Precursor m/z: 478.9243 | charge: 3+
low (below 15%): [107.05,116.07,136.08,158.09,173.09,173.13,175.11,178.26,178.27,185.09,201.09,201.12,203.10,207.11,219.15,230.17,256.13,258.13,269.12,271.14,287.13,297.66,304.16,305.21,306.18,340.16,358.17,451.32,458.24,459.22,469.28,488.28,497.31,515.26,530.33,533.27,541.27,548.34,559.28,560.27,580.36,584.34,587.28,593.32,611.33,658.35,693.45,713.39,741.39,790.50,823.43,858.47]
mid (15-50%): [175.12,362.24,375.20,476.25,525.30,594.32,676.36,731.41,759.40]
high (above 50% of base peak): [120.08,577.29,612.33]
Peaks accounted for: {"175.12": "y1 +R", "304.16": "y2 +E", "375.20": "y3 +A", "476.25": "y4 +T", "577.29": "y5 +T", "676.36": "y6 +V", "823.43": "y7 +F", "362.24": "b1 +(tmtpro)-G", "525.30": "b2 +Y", "612.33": "b3 +S", "759.40": "b4 +F", "858.47": "b5 +V", "158.09": "y1-NH3", "287.13": "y2-NH3", "358.17": "y3-NH3", "458.24": "y4-H2O", "459.22": "y4-NH3", "559.28": "y5-H2O", "560.27": "y5-NH3", "658.35": "y6-H2O", "594.32": "b3-H2O", "741.39": "b4-H2O", "497.31": "a2", "584.34": "a3", "731.41": "a4", "173.09": "internal TA", "173.13": "internal VT-CO", "175.11": "internal TT-CO", "185.09": "internal TT-H2O", "201.09": "internal AE", "201.12": "internal VT", "203.10": "internal TT", "120.08": "imm(F)", "136.08": "imm(Y)", "305.21": "intact tag"}
Call: (tmtpro)-GYSFVTTAER
Confidence: high
Modifications: a TMTpro tag on the N-terminus; Molecular formula: C58[13C]7H100N14[15N]2O20; Calculated mass: 1433.7475 Da; Mass error: +2.5 ppm; Neutral mass: 1433.751 Da; Residues the ladder does not order: none

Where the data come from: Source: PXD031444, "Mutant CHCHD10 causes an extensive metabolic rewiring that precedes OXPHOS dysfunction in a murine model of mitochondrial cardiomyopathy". Sample: Mus musculus. The sample: material: heart. Enzyme used for proteolysis: trypsin. The peptide ions were fragmented by HCD; the mass spectrometer was Orbitrap Fusion Lumos.